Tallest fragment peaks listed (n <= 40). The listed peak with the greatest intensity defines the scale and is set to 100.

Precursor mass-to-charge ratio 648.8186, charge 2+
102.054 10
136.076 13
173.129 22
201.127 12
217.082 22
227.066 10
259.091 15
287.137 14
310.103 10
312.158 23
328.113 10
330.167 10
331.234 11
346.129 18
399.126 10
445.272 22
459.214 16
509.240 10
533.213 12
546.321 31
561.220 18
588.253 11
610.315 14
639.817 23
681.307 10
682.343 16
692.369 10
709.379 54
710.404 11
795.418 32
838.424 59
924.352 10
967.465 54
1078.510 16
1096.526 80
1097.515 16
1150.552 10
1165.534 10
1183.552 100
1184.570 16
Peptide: ISEEEYTNAIK - 0.99
Modified residues: none
Molecular formula: C56H89N13O22
Monoisotopic mass: 1295.6245 Da
Precursor mass error: -1.4 ppm
Explained intensity: 73%
Cleavages seen: 8 of 10
Measured neutral mass: 1295.623 Da
Matched peaks: imm(E) 102.054, imm(Y) 136.076, a2+ 173.129, b2+ 201.127, SE internal 217.082, EE internal 259.091, TNA internal 287.137, b3-H2O+ 312.158, b3+ 330.167, y3+ 331.234, y4+ 445.272, b4+ 459.214, y5+ 546.321, b5+ 588.253, p-H2O++ 639.817, y6-NH3+ 692.369, y6+ 709.379, y7+ 838.424, y8+ 967.465, y9-H2O+ 1078.510, y9+ 1096.526, y10-H2O+ 1165.534, y10+ 1183.552

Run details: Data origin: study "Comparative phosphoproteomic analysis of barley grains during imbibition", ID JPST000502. The sample: organism: Hordeum vulgare; strain: Golden Promise; material: embryo; extract: phosphopeptide enrichment (HAMMOC, titania). Proteolysis was carried out with trypsin. Acquisition was done on TripleTOF 5600.